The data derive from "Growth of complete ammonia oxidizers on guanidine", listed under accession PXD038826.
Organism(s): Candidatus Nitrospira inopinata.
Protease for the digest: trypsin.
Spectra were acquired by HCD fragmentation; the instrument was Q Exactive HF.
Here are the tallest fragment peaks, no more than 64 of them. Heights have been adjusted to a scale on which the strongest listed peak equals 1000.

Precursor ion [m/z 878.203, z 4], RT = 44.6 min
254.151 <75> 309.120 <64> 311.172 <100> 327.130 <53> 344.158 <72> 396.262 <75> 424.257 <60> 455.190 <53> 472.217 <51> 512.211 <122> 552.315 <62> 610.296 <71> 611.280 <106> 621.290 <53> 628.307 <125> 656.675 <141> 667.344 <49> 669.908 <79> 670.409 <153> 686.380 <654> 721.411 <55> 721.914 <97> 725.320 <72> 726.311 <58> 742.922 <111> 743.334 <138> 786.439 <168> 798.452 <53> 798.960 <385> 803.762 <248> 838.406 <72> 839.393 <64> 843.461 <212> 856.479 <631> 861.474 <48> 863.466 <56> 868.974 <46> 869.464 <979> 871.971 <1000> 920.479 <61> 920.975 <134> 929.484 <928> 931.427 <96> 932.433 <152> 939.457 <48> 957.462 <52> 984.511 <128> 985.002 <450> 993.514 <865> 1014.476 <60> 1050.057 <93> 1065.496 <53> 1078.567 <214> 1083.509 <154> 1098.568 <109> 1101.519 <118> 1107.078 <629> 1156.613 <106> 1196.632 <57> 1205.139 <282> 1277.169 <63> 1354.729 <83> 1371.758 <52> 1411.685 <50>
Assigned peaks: 1371.758 -> y13, 686.380 -> y13++, 742.922 -> y14++ +I, 786.439 -> y15++ +S, 843.461 -> y16++ +N, 871.971 -> y17++ +G, 929.484 -> y18++ +N[Deamidated], 993.514 -> y19++ +Q, 1050.057 -> y20++ +I, 1078.567 -> y21++ +G, 1107.078 -> y22++ +G, 1156.613 -> y23++ +V, 1205.139 -> y24++ +P, 803.762 -> y24+++, 1277.169 -> y26++ +GS, 344.158 -> b3 +QSQ, 472.217 -> b4 +Q, 628.307 -> b6 +GV, 743.334 -> b7 +D, 957.462 -> b9 +IT, 1101.519 -> b11 +GS, 1411.685 -> b15, 1354.729 -> y13-NH3, 863.466 -> y17-NH3++, 920.479 -> y18-H2O++, 920.975 -> y18-NH3++, 984.511 -> y19-H2O++, 985.002 -> y19-NH3++, 1098.568 -> y22-NH3++, 1196.632 -> y24-NH3++, 327.130 -> b3-NH3, 455.190 -> b4-NH3, 512.211 -> b5-NH3, 610.296 -> b6-H2O, 611.280 -> b6-NH3, 725.320 -> b7-H2O, 726.311 -> b7-NH3, 838.406 -> b8-H2O, 839.393 -> b8-NH3, 939.457 -> b9-H2O, 1083.509 -> b11-H2O, 254.151 -> internal-PVG, 311.172 -> internal-PVGG, 424.257 -> internal-PVGGI, 552.315 -> internal-PVGGIQ
Peptide matches:
1. QSQQGVDITGSPVGGIQN[Deamidated]GNSIPATAYGVVPANRR | high
Modifications: deamidation on N18
Formula: C148H241N47O52
Backbone bonds with an ion: 17 of 34
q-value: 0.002
Species: Candidatus Nitrospira
Precursor neutral mass: 3508.783 Da